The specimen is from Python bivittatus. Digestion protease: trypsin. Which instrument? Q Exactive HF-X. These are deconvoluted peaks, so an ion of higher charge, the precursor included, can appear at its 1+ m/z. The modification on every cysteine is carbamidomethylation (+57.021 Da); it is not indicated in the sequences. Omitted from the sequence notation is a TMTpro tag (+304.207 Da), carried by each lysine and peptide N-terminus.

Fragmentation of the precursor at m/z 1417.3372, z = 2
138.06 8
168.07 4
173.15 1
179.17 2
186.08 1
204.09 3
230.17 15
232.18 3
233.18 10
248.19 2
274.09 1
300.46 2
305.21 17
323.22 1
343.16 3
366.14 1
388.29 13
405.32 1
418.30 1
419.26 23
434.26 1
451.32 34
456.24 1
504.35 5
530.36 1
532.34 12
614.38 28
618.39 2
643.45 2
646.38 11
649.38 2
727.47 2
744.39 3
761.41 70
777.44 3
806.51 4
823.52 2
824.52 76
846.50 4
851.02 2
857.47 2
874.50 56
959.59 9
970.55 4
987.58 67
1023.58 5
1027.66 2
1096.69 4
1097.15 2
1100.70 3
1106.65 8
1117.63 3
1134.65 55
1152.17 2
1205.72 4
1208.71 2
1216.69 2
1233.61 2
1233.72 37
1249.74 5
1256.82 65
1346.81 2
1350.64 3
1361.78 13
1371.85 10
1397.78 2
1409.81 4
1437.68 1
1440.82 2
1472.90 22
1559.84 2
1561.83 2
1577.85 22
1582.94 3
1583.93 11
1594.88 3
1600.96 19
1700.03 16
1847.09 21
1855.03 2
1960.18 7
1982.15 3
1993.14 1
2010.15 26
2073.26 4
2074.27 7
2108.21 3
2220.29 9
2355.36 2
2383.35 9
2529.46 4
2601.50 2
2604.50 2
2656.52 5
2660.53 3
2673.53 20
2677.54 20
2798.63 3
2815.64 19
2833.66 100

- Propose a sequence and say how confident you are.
  1. NLNDLLFVQTDKPIYK (confident)

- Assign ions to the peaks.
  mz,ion
305.21,tag ion
343.16,int. LND
419.26,b1
451.32,y1
456.24,int. LNDL
504.35,a2
530.36,int. KP
532.34,b2
614.38,y2
618.39,a3
643.45,int. KPI
646.38,b3
649.38,int. TDK
727.47,y3
744.39,b4-NH3
761.41,b4
777.44,int. QTDK
806.51,y4-H2O
824.52,y4
846.50,a5
857.47,b5-NH3
874.50,b5
959.59,a6
970.55,b6-NH3
987.58,b6
1106.65,a7
1117.63,b7-NH3
1134.65,b7
1205.72,a8
1216.69,b8-NH3
1233.72,b8
1256.82,y5
1361.78,b9
1371.85,y6
1472.90,y7
1559.84,b11-H2O
1577.85,b11
1582.94,y8-H2O
1583.93,y8-NH3
1600.96,y8
1700.03,y9
1847.09,y10
1960.18,y11
1982.15,a12
2010.15,b12
2073.26,y12
2074.27,y12 M+1
2220.29,b14
2355.36,a15
2383.35,b15
2833.66,p

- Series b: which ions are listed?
  b1, b2, b3, b4, b5, b6, b7, b8, b9, b11, b12, b14 and b15.